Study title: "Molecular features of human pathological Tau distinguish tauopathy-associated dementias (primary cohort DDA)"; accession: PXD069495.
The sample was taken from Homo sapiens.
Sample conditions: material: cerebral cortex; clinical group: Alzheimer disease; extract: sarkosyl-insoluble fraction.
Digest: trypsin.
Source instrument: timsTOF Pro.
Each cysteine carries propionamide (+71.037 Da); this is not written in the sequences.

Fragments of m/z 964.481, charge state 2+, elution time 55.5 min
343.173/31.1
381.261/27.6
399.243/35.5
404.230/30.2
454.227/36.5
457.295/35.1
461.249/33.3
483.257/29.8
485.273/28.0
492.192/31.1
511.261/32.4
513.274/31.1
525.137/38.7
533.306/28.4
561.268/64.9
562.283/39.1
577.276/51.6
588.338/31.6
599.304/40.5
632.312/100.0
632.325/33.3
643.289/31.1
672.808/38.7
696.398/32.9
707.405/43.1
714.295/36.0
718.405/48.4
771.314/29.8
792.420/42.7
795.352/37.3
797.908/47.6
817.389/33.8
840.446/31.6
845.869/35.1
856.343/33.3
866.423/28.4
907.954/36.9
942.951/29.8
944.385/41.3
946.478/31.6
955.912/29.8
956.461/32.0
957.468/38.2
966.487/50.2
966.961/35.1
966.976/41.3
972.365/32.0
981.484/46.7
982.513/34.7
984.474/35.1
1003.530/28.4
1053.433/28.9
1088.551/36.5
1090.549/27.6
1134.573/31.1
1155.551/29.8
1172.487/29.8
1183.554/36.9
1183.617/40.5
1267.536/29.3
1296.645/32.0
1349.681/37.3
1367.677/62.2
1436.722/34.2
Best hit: M[Oxidation]TQALALQAGSLEDGGPPR (highly likely)
Mods: oxidation on M1 | Share of listed intensity explained: 20% | Backbone bonds with an ion: 6 of 18 | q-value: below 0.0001 | Species: Homo sapiens | Precursor neutral mass: 1926.947 Da | Order not fixed by the main ion series: M1-T2, Q3-L5, Q8-A9, G10-S11, L12-R19
Labelled peaks:
- 561.268: b5
- 632.312: b6
- 840.446: y17 2+
- 984.474: y10
- 1088.551: b11
- 1183.554: y12
- 1183.617: b12-H2O
- 1296.645: y13
- 1349.681: y14-H2O
- 1367.677: y14